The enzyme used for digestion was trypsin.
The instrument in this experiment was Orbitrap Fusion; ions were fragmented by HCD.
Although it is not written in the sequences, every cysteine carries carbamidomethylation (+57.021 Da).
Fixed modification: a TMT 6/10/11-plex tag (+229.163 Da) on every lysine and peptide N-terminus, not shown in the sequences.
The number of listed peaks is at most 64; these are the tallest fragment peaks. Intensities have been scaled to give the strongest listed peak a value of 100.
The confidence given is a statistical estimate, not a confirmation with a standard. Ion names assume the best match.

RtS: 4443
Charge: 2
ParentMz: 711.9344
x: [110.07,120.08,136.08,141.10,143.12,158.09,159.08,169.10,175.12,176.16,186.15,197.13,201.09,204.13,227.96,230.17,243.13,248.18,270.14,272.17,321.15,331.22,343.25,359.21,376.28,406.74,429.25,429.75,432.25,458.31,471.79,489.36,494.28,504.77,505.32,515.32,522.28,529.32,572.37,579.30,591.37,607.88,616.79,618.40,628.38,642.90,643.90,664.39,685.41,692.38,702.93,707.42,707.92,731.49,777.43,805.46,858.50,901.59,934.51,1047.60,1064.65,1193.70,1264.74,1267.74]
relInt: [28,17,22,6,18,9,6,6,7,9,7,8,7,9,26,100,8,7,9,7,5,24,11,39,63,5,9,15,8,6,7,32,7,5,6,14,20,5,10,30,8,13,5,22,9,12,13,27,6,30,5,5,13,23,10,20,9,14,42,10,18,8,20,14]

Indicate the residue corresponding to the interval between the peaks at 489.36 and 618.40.
The step is 129.04; glutamate (E) has residue mass 129.04 and matches it.

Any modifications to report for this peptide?
None.

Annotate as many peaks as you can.
  230.17 whole tag
  376.28 y1
  934.51 b6
  359.21 b1
  489.36 y2
  579.30 b3
  692.38 b4
  664.39 a4
  331.22 a1
  731.49 y4
  618.40 y3
  136.08 imm. Y
  805.46 b5
  522.28 b2
  1064.65 y7
  901.59 y6
  1047.60 b7
  243.13 LE internal
  494.28 a2
  702.93 precursor-18^2

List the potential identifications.
EYGILEIK
ID confidence: 0.99
Lower-ranked matches: none in contention

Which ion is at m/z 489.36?
The signal at m/z 489.36 is annotated y2: the last 2 residues (IK), charge 1+.

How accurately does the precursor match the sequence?
Calc. m/z 711.9341, error +0.5 ppm.

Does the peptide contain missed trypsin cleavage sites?
No missed cleavages.

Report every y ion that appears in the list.
y1, y2, y3, y4, y6 and y7.